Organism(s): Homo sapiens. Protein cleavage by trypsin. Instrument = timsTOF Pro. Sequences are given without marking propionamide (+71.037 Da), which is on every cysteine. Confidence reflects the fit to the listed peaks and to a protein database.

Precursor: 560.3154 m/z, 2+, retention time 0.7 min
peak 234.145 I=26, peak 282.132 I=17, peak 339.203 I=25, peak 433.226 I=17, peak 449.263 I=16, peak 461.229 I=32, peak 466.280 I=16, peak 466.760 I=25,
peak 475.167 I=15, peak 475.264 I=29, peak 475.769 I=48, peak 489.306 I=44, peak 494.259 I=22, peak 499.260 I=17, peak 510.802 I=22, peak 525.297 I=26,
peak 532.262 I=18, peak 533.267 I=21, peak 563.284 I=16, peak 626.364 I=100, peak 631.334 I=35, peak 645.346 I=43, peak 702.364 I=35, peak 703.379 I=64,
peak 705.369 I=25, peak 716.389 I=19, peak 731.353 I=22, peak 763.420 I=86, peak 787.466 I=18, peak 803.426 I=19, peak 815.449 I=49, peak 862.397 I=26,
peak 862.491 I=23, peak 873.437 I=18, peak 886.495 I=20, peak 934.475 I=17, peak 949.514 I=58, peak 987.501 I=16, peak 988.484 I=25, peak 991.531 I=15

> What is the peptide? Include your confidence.
#1 AVSVHHALASK | 99%

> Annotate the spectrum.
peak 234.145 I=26 y2, peak 282.132 I=17 ?, peak 339.203 I=25 b4-H2O, peak 433.226 I=17 ?, peak 449.263 I=16 ?, peak 461.229 I=32 int SVHH, peak 466.280 I=16 ?, peak 466.760 I=25 y9-NH3^2,
peak 475.167 I=15 ?, peak 475.264 I=29 y9^2, peak 475.769 I=48 ?, peak 489.306 I=44 y5, peak 494.259 I=22 ?, peak 499.260 I=17 ?, peak 510.802 I=22 ?, peak 525.297 I=26 ?,
peak 532.262 I=18 ?, peak 533.267 I=21 ?, peak 563.284 I=16 ?, peak 626.364 I=100 y6, peak 631.334 I=35 b6, peak 645.346 I=43 ?, peak 702.364 I=35 b7, peak 703.379 I=64 ?,
peak 705.369 I=25 ?, peak 716.389 I=19 ?, peak 731.353 I=22 ?, peak 763.420 I=86 y7, peak 787.466 I=18 ?, peak 803.426 I=19 ?, peak 815.449 I=49 b8, peak 862.397 I=26 ?,
peak 862.491 I=23 y8, peak 873.437 I=18 ?, peak 886.495 I=20 b9, peak 934.475 I=17 ?, peak 949.514 I=58 y9, peak 987.501 I=16 ?, peak 988.484 I=25 ?, peak 991.531 I=15 ?

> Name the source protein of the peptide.
PH and SEC7 domain-containing protein 3 (PSD3, Q9NYI0), residues 845 to 855.